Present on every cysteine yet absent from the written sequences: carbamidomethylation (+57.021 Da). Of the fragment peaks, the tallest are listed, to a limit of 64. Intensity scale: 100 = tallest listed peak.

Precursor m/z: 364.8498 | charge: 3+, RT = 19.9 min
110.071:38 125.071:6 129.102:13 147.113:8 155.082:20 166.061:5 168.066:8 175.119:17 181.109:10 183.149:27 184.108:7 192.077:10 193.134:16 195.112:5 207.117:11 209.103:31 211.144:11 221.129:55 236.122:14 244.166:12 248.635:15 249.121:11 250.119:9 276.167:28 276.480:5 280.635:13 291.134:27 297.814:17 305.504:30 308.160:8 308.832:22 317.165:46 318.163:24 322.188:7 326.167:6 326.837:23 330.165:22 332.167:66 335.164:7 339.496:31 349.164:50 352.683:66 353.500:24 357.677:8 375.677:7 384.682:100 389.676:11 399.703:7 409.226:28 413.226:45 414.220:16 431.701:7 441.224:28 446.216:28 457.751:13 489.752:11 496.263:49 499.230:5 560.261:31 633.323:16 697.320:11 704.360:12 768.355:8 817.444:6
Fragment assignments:
110.071,immonium H
175.119,y_1
184.108,a_2
207.117,y_3^2
248.635,y_4-CH4SO^2
276.167,y_2
280.635,y_4^2
308.160,b_3-NH3
317.165,y_5-CH4SO^2
322.188,LAH internal
326.837,y_8^3
349.164,y_5^2
352.683,y_6-CH4SO^2
375.677,y_6-H2O^2
384.682,y_6^2
409.226,y_7-CH4SO^2
413.226,y_3
441.224,y_7^2
457.751,y_8-CH4SO^2
489.752,y_8^2
496.263,y_4-CH4SO
560.261,y_4
633.323,y_5-CH4SO
697.320,y_5
704.360,y_6-CH4SO
768.355,y_6
817.444,y_7-CH4SO
First choice: NPLAHM[Oxidation]HTR
How sure: 0.99
Chemical formula: C45H73N17O13S
Calculated monoisotopic mass: 1091.5294 Da
Precursor error: -1.7 ppm
Share of listed intensity explained: 52%
Cleavages seen: 8 of 8
Precursor neutral mass: 1091.528 Da

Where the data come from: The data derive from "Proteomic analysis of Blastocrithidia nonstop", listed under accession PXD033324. Conditions of this sample: organism: Blastocrithidia nonstop; strain: p57; material: cells; extract: tryptic peptides (FASP). Protease for the digest: trypsin. Acquisition details: instrument LTQ Orbitrap Elite, fragmentation HCD.